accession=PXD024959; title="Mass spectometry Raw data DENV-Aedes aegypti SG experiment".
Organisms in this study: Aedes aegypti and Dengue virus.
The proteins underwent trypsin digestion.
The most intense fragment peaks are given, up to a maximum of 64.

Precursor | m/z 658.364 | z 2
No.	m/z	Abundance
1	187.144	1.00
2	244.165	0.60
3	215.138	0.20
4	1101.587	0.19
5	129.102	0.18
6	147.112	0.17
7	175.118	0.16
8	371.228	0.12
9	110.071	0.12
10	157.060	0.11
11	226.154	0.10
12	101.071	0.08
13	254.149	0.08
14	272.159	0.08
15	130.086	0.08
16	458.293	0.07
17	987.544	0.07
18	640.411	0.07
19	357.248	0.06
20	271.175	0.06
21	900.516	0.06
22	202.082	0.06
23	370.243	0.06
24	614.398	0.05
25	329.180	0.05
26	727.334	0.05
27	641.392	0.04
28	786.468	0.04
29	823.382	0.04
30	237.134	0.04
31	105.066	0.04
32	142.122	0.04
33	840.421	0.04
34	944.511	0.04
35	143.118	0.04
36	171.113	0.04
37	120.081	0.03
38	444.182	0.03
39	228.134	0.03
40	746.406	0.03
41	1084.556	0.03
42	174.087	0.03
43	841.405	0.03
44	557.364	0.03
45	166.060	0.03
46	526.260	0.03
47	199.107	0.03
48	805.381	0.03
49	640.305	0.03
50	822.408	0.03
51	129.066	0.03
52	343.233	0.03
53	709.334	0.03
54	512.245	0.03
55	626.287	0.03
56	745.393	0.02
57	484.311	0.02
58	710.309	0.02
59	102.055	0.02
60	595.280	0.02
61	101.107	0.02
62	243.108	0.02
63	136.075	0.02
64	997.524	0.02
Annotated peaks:
- 147.112: y1
- 244.165: y2
- 357.248: y3
- 458.293: y4
- 557.364: y5
- 786.468: y7
- 900.516: y8
- 987.544: y9
- 1101.587: y10
- 215.138: b2
- 329.180: b3
- 129.102: y1-H2O
- 130.086: y1-NH3
- 226.154: y2-H2O
- 1084.556: y10-NH3
- 512.245: b5-H2O
- 640.305: b6-H2O
- 840.421: b8-H2O
- 841.405: b8-NH3
- 187.144: a2
- 174.087: internal NS-CO
- 202.082: internal NS
- 228.134: internal IN
- 243.108: internal NQ
- 444.182: internal NSNQ
- 101.071: immonium Q
- 101.107: immonium K
Proposed peptides:
- TINSNQTVTIPK	firm, 99%
Modified residues: none; Elemental formula: C56H98N16O20; Share of listed intensity explained: 66%; Neutral mass: 1314.713 Da; Order taken from the database: T1-I2, Q6-T7